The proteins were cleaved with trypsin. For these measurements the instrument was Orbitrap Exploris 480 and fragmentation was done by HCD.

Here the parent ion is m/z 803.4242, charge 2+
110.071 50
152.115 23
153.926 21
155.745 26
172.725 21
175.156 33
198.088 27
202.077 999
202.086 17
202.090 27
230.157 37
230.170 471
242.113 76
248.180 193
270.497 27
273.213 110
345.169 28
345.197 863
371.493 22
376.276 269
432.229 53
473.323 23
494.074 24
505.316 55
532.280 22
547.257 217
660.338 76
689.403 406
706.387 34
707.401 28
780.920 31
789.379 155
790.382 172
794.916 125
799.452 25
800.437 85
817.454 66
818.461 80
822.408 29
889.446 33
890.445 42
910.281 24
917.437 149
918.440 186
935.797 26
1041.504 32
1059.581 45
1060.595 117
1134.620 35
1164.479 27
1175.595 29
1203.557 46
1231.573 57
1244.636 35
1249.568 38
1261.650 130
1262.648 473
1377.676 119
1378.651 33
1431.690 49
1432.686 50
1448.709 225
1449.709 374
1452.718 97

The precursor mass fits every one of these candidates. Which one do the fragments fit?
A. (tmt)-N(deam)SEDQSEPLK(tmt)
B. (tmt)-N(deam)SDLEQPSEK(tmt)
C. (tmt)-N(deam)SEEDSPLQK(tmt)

B, namely (tmt)-N(deam)SDLEQPSEK(tmt). Looking at matched b and y ions, we get 4 for A, 12 for B and 4 for C.

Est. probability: 99%
Labelled peaks:
- 376.28: y1
- 505.32: y2
- 689.40: y4
- 817.45: y5
- 1059.58: y7
- 1261.65: y9
- 345.20: b1
- 432.23: b2
- 547.26: b3
- 660.34: b4
- 789.38: b5
- 917.44: b6
- 799.45: y5-H2O
- 800.44: y5-NH3
- 1244.64: y9-NH3
- 889.45: a6
- 794.92: prec-NH3++
- 230.17: whole tag